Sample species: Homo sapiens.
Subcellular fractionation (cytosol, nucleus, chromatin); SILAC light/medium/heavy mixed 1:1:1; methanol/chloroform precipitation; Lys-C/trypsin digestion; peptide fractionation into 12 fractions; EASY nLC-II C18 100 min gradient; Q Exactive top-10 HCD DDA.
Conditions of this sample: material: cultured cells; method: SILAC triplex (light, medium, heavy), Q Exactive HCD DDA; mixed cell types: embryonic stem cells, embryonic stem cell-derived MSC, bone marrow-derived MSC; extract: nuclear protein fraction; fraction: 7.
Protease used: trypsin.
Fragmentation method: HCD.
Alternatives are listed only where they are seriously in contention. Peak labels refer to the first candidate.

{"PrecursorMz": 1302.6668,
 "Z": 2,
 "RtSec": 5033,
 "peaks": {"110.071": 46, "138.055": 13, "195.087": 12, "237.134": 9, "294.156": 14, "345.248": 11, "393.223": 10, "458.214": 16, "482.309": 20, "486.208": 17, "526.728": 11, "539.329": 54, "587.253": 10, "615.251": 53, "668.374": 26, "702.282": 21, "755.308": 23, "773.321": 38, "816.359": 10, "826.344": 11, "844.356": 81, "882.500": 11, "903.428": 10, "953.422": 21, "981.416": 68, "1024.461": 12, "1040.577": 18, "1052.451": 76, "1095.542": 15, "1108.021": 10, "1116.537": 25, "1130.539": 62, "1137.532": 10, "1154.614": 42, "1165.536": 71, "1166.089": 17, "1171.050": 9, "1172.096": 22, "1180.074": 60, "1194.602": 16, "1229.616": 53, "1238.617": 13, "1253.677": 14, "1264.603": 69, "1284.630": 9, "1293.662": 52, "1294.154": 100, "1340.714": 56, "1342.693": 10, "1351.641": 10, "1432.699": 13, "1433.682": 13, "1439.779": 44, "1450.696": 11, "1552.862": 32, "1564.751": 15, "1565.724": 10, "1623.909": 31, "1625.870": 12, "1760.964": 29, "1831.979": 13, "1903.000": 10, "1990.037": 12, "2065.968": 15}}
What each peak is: 1294.154 [precursor-NH3++], 844.356 [b8+], 1052.451 [b10+], 1165.536 [b11+], 1264.603 [b12+], 981.416 [b9+], 1130.539 [b22++], 1180.074 [b23++], 1340.714 [y13+], 539.329 [y5+], 615.251 [b5+], 1229.616 [b24++], 1293.662 [precursor-H2O++], 110.071 [immonium H], 1439.779 [y14+], 1154.614 [y11+], 773.321 [b7+], 1552.862 [y15+], 1623.909 [y16+], 1760.964 [y17+], 668.374 [y6+], 755.308 [b7-H2O+], 1172.096 [y23++], 953.422 [a9+], 702.282 [b6+], 482.309 [y4+], 1040.577 [y10+], 486.208 [b4+], 458.214 [a4+], 2065.968 [b20+], 1564.751 [b15+], 294.156 [int(GHV)], 1253.677 [y12+], 1433.682 [b14-NH3+], 1432.699 [b14-H2O+], 1831.979 [y18+], 195.087 [int(GH)], 1024.461 [a10+], 1450.696 [b14+], 882.500 [y8+], 345.248 [y3+], 826.344 [b8-H2O+], 816.359 [a8+], 903.428 [b18-H2O++], 1351.641 [b13+], 587.253 [a5+], 393.223 [int(AHAI)], 237.134 [int(HV)]
Match: FNSHESAAHAIVSVNGTTIEGHVVK 99%
PTMs: none
Molecular formula: C113H178N34O37
Monoisotopic mass: 2603.3092 Da
Error: +3.8 ppm
Share of listed intensity explained: 88%
Bond coverage: 20 of 24
Organism: Homo sapiens
Precursor neutral mass: 2603.319 Da